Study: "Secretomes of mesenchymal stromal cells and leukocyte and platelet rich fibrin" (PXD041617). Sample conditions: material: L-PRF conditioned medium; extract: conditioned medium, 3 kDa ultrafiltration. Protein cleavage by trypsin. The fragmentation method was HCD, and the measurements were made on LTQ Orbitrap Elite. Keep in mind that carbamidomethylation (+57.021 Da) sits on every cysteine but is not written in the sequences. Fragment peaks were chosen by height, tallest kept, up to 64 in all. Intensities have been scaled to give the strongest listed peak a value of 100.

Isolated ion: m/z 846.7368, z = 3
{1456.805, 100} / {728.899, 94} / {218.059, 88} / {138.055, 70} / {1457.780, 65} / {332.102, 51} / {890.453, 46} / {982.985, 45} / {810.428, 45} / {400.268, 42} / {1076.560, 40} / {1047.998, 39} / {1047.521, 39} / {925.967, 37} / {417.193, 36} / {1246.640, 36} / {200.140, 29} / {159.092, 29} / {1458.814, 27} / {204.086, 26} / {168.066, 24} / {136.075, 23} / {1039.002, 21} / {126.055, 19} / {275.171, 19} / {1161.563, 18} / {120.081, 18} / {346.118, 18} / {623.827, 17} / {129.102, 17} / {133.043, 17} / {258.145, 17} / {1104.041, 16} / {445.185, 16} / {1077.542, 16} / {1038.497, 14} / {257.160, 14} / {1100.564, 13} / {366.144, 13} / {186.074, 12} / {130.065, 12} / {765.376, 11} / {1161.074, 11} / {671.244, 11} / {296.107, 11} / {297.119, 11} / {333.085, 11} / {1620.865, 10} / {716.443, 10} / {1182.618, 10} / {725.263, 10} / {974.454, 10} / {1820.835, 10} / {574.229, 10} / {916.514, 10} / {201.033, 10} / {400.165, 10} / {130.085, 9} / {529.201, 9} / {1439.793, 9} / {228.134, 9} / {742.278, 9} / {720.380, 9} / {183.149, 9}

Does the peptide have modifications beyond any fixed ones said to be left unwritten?
None.

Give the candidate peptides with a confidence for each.
1) GCNIENACYPLGICAERTAIQK (0.99)

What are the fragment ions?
[(129.102, "y(1)-H2O"), (130.085, "y(1)-NH3"), (133.043, "imm(C(cam))"), (136.075, "imm(Y)"), (200.140, "NI-CO internal"), (218.059, "b(2)"), (228.134, "NI internal"), (257.160, "y(2)-H2O"), (258.145, "y(2)-NH3"), (275.171, "y(2)"), (332.102, "b(3)"), (346.118, "NAC internal"), (417.193, "a(4)"), (445.185, "b(4)"), (574.229, "b(5)"), (623.827, "y(11)^2"), (671.244, "b(6)-NH3"), (716.443, "y(6)"), (720.380, "y(13)-NH3^2"), (728.899, "y(13)^2"), (742.278, "b(7)-NH3"), (810.428, "y(14)^2"), (890.453, "y(15)^2"), (916.514, "y(8)"), (925.967, "y(16)^2"), (982.985, "y(17)^2"), (1038.497, "y(18)-H2O^2"), (1039.002, "y(18)-NH3^2"), (1047.521, "y(18)^2"), (1076.560, "y(9)"), (1104.041, "y(19)^2"), (1161.074, "y(20)^2"), (1246.640, "y(11)"), (1439.793, "y(13)-NH3"), (1456.805, "y(13)")]

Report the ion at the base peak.
m/z 1456.805 = y(13); the last 13 residues (PLGICAERTAIQK), charge 1+.

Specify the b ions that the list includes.
b2, b3, b4 and b5.

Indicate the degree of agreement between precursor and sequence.
Error +2.4 ppm vs. calculated m/z 846.7348.